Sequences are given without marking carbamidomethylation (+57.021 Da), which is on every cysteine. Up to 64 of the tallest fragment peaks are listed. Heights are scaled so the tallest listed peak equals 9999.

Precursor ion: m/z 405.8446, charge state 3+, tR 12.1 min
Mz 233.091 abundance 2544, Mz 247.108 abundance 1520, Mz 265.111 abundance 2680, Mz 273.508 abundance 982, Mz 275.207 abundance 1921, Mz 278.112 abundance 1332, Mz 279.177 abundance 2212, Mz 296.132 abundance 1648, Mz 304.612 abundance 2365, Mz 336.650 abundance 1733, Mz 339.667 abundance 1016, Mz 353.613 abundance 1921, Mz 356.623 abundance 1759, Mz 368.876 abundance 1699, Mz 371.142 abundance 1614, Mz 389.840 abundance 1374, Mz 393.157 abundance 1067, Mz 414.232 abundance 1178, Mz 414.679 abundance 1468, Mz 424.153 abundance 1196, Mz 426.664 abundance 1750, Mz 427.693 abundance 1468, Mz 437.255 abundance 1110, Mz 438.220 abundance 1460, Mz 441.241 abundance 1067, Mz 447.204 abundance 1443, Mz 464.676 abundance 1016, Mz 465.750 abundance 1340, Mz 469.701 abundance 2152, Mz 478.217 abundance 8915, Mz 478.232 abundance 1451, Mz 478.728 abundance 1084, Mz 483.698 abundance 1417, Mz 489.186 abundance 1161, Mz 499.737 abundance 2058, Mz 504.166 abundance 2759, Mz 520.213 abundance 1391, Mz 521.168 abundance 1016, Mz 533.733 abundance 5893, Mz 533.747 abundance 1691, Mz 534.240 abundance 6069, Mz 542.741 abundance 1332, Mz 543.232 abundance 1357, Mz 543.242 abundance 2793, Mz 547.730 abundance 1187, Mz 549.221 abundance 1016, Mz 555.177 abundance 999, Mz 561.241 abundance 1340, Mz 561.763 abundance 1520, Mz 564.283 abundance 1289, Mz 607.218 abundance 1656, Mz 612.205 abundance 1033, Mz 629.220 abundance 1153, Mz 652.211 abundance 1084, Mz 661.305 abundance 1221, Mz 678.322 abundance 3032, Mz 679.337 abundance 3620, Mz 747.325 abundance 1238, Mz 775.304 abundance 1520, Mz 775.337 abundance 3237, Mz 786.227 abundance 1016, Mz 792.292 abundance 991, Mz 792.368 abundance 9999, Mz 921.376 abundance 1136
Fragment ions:
* 275.207 = y2
* 564.283 = y4
* 678.322 = y5
* 339.667 = y5++
* 792.368 = y6
* 478.217 = y7++
* 542.741 = y8++
* 424.153 = b3
* 661.305 = y5-NH3
* 775.337 = y6-NH3
* 469.701 = y7-NH3++
* 533.733 = y8-H2O++
* 521.168 = b4-NH3
* 233.091 = a2
Candidates:
1) MEYNNCEKK 0.99
Molecular formula: C49H78N14O18S2
Bonds covered: 6 of 8
Protein's organism: Candidatus Lokiarchaeum
Neutral mass: 1214.512 Da
Order not shown by the fragments: C6-E7

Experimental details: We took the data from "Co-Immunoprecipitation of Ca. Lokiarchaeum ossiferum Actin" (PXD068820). Source species: Candidatus Lokiarchaeum ossiferum. Experimental condition: material: formaldehyde-crosslinked cell lysate; treatment: anti-Lokiactin antibody pull-down; extract: immunoprecipitation, on-bead digest. The digest was prepared with trypsin. Acquisition instrument: timsTOF HT.